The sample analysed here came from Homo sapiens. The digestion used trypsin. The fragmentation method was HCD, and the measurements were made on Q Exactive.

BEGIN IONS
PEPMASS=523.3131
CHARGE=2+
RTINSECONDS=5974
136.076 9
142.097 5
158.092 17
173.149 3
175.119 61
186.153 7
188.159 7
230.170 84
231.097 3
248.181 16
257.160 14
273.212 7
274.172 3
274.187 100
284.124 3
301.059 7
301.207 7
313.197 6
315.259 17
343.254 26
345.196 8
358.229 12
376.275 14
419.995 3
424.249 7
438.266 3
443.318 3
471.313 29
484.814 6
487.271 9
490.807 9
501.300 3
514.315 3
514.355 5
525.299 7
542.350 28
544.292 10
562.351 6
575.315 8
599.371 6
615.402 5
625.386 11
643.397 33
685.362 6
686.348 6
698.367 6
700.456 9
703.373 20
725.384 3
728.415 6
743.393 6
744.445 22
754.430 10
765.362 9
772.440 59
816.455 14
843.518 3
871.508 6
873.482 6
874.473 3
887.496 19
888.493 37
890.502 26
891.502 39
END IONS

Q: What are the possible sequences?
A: [TMT6plex]-LQATEVR (confidence 0.99)

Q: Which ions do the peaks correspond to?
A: y1-NH3 at 158.092; y1 at 175.119; cleaved tag at 230.170; int(TE) at 231.097; y2-NH3 at 257.160; y2 at 274.187; a1 at 315.259; b1 at 343.254; a2 at 443.318; b2 at 471.313; a3 at 514.355; b3 at 542.350; y5 at 575.315; a4 at 615.402; b4-H2O at 625.386; b4 at 643.397; y6-H2O at 685.362; y6-NH3 at 686.348; y6 at 703.373; a5 at 744.445; b5-H2O at 754.430; b5 at 772.440; a6 at 843.518; b6 at 871.508

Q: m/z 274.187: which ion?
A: m/z 274.187 is labelled y2, which refers to the last 2 residues (VR), charge 1+.

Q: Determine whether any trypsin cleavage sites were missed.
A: None were missed.

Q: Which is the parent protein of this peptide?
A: Multifunctional methyltransferase subunit TRM112-like protein (TRMT112, Q9UI30), residues 25 to 31.

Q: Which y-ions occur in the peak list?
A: y1, y2, y5 and y6.